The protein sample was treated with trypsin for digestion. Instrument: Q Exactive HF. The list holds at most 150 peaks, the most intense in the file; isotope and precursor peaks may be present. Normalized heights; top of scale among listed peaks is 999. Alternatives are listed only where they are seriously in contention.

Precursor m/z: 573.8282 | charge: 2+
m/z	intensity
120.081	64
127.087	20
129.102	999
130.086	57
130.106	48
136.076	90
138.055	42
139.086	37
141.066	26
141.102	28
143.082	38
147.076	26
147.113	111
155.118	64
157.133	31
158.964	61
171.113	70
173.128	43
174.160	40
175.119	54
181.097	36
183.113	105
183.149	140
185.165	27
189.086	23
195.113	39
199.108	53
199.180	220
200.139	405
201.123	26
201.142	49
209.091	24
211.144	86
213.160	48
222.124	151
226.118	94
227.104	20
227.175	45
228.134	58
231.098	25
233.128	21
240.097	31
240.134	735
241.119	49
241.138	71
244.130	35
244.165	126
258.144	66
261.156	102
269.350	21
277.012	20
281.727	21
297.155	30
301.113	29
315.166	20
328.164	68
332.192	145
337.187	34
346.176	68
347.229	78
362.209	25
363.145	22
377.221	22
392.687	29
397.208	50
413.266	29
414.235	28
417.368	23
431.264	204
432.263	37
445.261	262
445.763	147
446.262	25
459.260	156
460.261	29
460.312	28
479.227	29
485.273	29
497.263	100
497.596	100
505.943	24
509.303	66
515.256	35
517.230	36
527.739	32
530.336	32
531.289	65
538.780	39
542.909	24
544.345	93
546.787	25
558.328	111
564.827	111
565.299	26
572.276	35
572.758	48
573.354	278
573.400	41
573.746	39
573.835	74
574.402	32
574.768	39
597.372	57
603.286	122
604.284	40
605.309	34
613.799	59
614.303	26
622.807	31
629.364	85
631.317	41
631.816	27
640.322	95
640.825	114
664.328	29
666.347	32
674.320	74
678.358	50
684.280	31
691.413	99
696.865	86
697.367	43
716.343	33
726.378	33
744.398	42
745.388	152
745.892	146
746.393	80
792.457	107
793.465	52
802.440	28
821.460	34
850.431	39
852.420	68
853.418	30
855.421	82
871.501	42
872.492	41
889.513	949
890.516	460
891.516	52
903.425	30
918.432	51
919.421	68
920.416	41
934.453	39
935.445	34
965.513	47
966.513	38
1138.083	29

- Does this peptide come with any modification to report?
  No reportable modification.

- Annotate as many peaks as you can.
  120.081  immonium F
129.102  y1-H2O
130.086  y1-NH3
130.106  y1-H2O isotope
147.113  y1
240.134  b2-H2O
241.119  b2-NH3
241.138  b2-H2O isotope
244.130  y2-NH3
258.144  b2
261.156  y2
315.166  y3-NH3
328.164  int. PTF-H2O
332.192  y3
337.187  b3-H2O
346.176  int. PTF
362.209  int. TFL
414.235  y4-NH3
431.264  y4
432.263  y4 isotope
445.261  y8++
445.763  y8++ isotope
446.262  y8++ 2nd isotope
459.260  int. PTFL
460.261  int. PTFL isotope
509.303  y9++
544.345  y5
558.328  int. PTFLV
564.827  precursor-H2O++
629.364  int. PTFLVA
691.413  y6
792.457  y7
793.465  y7 isotope
871.501  y8-H2O
872.492  y8-NH3
889.513  y8
890.516  y8 isotope
891.516  y8 2nd isotope

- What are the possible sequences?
  #1 EKPTFLVANK: 0.99

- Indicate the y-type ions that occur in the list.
  y1, y2, y3, y4, y5, y6, y7, y8 and y9.